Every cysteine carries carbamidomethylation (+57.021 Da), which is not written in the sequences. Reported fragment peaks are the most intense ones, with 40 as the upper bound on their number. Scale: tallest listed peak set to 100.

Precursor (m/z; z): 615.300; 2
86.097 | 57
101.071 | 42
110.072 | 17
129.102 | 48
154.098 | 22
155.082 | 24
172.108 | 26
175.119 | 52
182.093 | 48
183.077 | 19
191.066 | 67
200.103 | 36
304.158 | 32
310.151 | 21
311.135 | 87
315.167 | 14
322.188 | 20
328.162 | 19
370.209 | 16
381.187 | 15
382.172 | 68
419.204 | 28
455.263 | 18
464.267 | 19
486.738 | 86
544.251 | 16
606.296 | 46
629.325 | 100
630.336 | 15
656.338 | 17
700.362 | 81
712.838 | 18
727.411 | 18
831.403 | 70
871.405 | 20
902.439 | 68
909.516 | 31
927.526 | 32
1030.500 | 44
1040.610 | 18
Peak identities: 175.119 [y1 +R], 304.158 [y2 +E], 629.325 [y5 +PVE], 315.167 [y5++], 700.362 [y6 +A], 831.403 [y7 +M], 902.439 [y8 +A], 1030.500 [y9 +Q], 200.103 [b2 +QA], 328.162 [b3 +Q], 182.093 [b2-H2O], 183.077 [b2-NH3], 310.151 [b3-H2O], 311.135 [b3-NH3], 381.187 [b4-H2O], 382.172 [b4-NH3], 101.071 [a1], 172.108 [a2], 606.296 [precursor-H2O++]
Sequences that fit: {"QAQAMAPVEER": 0.99}
PTMs: none
Monoisotopic mass: 1228.5870 Da
Share of listed intensity explained: 59%
Backbone bonds with an ion: 7 of 10
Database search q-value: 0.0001
Observed mass: 1228.585 Da

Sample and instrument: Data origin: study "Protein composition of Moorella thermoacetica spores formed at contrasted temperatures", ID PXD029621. The analysed material came from Moorella thermoacetica ATCC 39073. Spores lysed by bead beating, proteins given a short SDS-PAGE migration and in-gel trypsin digestion; nanoLC C18 75-min gradient on a Q Exactive Plus, data-dependent HCD, label-free spectral counting. Experimental condition: strain: ATCC 39073; material: spores; treatment: sporulation at 55 °C; medium: meat liver agar; extract: total spore protein extract. Digestion protease: trypsin. Instrument used: Exactive Plus. Fragmentation used: HCD.